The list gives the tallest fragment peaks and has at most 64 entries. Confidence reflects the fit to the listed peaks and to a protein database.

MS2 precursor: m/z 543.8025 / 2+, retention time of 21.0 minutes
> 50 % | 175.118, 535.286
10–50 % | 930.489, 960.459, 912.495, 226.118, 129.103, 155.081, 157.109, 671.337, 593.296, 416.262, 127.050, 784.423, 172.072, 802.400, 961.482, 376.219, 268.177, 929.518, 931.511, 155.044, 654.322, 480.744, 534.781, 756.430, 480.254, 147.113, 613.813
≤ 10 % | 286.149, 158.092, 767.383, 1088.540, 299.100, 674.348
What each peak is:
* 175.118 = y1
* 416.262 = y3
* 674.348 = y5
* 802.400 = y6
* 930.489 = y7
* 671.337 = b5
* 784.423 = b6
* 912.495 = b7
* 157.109 = y1-H2O
* 158.092 = y1-NH3
* 286.149 = y2-NH3
* 268.177 = b2-NH3
* 654.322 = b5-NH3
* 756.430 = a6
* 535.286 = parent-NH3++
Peptide call: RKQEELQR (very high)
PTMs: none
Chemical formula: C44H79N17O15
Precursor mass error: -3.4 ppm
Matched intensity: 56%
Bond coverage: 6 of 7
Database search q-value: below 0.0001
Measured neutral mass: 1085.590 Da

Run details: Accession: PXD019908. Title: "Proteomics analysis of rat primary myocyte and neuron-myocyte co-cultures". The sample was obtained from Rattus norvegicus. Cleaved with trypsin. The data come from Q Exactive.